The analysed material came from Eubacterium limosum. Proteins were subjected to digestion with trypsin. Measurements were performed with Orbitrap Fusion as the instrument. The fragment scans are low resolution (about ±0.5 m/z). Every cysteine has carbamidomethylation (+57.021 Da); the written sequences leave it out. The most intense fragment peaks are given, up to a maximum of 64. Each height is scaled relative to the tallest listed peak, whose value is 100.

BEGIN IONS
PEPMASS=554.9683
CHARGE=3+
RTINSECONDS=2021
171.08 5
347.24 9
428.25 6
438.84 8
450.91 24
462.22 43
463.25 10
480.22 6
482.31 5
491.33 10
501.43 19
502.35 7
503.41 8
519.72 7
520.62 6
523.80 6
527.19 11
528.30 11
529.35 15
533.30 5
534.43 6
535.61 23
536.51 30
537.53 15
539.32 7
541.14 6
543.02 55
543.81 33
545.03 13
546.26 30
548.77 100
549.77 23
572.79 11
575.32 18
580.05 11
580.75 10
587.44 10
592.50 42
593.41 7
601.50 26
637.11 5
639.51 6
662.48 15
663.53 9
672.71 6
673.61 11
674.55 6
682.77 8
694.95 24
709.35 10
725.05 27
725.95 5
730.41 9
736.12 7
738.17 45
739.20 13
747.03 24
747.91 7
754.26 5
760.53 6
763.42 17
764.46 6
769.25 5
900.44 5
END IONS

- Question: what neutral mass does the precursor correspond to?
  Multiplying (m/z − 1.00728) by 3 gives a neutral mass of 1661.883 Da.

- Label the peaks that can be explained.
  347.24 = y3 +TAR | 462.22 = y4 +D | 575.32 = y5 +L | 662.48 = y6 +S | 763.42 = y7 +T | 438.84 = y8++ +L | 747.03 = y14++ | 171.08 = b2 +AV | 587.44 = b6 | 900.44 = b9 +SLL | 450.91 = b9++ | 501.43 = b10++ +T | 601.50 = b12++ +SL | 709.35 = b14++ +DT | 592.50 = b12-H2O++ | 463.25 = y4 isotope | 764.46 = y7 isotope

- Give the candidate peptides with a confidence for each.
  #1 AVESSISLLTSLDTAR (99%)

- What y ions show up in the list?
  y3, y4, y5, y6, y7, y8 and y14.

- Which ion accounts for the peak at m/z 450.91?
  The ion b9++ accounts for m/z 450.91: the first 9 residues (AVESSISLL), charge 2+.

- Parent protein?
  Carbamoyl phosphate synthase large chain (carB, A0ABT5UR16), residues 1030 to 1045.